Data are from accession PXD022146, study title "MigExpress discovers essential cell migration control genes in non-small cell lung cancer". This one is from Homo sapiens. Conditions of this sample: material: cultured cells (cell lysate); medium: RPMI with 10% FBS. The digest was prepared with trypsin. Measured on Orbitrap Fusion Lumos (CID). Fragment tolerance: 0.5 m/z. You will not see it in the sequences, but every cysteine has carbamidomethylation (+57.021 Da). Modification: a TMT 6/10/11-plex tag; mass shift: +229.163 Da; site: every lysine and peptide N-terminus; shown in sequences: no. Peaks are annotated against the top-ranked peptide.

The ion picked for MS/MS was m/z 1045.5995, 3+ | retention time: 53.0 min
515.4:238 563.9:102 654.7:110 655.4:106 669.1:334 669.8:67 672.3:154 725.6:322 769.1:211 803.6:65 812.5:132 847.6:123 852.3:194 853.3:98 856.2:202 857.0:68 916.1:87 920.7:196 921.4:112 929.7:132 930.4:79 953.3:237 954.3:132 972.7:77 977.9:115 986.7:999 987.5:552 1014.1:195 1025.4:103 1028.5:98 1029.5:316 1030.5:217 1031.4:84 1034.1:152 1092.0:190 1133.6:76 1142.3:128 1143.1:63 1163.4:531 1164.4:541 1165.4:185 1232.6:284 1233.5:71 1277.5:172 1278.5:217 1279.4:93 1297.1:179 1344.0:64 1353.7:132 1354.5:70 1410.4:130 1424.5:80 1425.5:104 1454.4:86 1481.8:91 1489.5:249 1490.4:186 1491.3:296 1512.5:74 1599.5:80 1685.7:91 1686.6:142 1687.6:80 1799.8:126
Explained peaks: y8 (852.3); y9 (953.3); y11 (1163.4); y12 (1277.5); y13 (1424.5); y16 (1685.7); y21^2+ (1232.6); y22^2+ (1297.1); y23^2+ (1353.7); b4 (672.3); b5 (1029.5); b5^2+ (515.4); b6^2+ (563.9); b8^2+ (669.1); b9^2+ (725.6); b10^2+ (769.1); b11^2+ (812.5); b12^2+ (856.2); b13^2+ (929.7); b14^2+ (986.7); b16^2+ (1092.0); b17^2+ (1142.3); y23-18^2+ (1344.0); b13-18^2+ (920.7); y8 iso1 (853.3); y9 iso1 (954.3); b5 iso1 (1030.5)
Plausible peptides:
1. SLIEKPPILSSSFNPITGTMLAGFR (99%)
Calculated mass: 3133.7615 Da
Error: +4.8 ppm
Intensity explained: 54%
Bond coverage: 14 of 24
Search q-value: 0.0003
Source protein: Mediator of RNA polymerase II transcription subunit 19 (MED19, A0JLT2)
Location: 129-153
Species: Homo sapiens
Measured neutral mass: 3133.777 Da